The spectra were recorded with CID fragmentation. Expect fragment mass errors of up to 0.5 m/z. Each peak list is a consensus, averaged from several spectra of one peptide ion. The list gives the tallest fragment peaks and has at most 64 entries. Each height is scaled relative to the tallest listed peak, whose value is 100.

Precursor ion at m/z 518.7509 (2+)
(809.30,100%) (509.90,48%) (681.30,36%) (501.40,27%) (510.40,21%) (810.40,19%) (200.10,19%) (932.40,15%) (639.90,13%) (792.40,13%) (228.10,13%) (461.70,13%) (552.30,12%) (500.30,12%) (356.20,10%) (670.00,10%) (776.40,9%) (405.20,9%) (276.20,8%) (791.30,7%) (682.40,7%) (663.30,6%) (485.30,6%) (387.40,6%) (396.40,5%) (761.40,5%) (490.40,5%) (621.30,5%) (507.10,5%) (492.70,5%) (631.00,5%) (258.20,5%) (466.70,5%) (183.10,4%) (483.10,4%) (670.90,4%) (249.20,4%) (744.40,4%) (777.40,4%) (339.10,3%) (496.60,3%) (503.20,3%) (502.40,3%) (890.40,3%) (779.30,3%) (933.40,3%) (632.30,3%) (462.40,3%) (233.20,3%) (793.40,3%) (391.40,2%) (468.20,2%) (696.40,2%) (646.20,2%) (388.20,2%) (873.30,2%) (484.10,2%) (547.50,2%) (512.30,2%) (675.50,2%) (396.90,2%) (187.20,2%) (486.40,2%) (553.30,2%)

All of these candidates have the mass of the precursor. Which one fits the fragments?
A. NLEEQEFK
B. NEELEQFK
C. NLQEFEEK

Option C. The number of matched b and y ions is 7 for A, 6 for B and 12 for C.

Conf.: high
Matched peaks:
200.10: a2
228.10: b2
258.20: y2-18
276.20: y2
339.10: b3-17
356.20: b3
405.20: y3
461.70: y7^2
468.20: b4-17
485.30: b4
486.40: b4 isotope
509.90: parent-18^2
552.30: y4
553.30: y4 isotope
632.30: b5
663.30: y5-18
681.30: y5
682.40: y5 isotope
744.40: b6-17
761.40: b6
791.30: y6-18
792.40: y6-17
793.40: y6-17 isotope
809.30: y6
810.40: y6 isotope
873.30: b7-17
890.40: b7